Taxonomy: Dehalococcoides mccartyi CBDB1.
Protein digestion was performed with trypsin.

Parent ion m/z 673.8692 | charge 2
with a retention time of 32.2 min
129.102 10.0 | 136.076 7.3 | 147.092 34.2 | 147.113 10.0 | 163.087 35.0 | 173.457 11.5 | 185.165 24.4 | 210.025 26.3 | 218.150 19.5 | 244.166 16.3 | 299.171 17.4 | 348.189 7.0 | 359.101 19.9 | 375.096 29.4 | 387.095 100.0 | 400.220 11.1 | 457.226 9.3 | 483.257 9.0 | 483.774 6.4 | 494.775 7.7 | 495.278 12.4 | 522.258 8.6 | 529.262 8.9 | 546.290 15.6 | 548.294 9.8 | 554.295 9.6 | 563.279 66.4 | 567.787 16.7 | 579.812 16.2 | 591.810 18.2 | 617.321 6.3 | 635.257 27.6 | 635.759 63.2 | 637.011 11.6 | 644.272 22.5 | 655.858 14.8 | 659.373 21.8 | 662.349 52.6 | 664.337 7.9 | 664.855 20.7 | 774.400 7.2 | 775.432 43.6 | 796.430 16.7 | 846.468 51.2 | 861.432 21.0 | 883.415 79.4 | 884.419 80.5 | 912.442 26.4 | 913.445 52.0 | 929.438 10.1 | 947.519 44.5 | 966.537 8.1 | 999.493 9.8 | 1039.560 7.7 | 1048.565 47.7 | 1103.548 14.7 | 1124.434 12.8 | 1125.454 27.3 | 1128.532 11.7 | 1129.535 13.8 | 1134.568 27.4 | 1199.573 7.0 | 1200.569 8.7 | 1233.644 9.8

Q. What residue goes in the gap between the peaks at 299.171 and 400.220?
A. With a residue mass of 101.048, threonine (T) matches the gap of 101.049.

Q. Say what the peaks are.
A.
y1	147.113
y4	348.189
y7	563.279
y8	662.349
y9	775.432
y10	846.468
y11	947.519
y12	1048.565
y14	1233.644
y14^2+	617.321
b3	299.171
b4	400.220
y1-H2O	129.102
y13-H2O^2+	579.812
b5-H2O	483.257
b6-H2O	554.295

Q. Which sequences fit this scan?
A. LGQTTAIVGGTGSGK [99%]
Likely also present: YSEGLHQAIEAK (2+, m/z 673.34): y2 218.150, y6 659.373, y7 796.430, y9 966.537, b9 999.493, b10 1128.532, b11 1199.573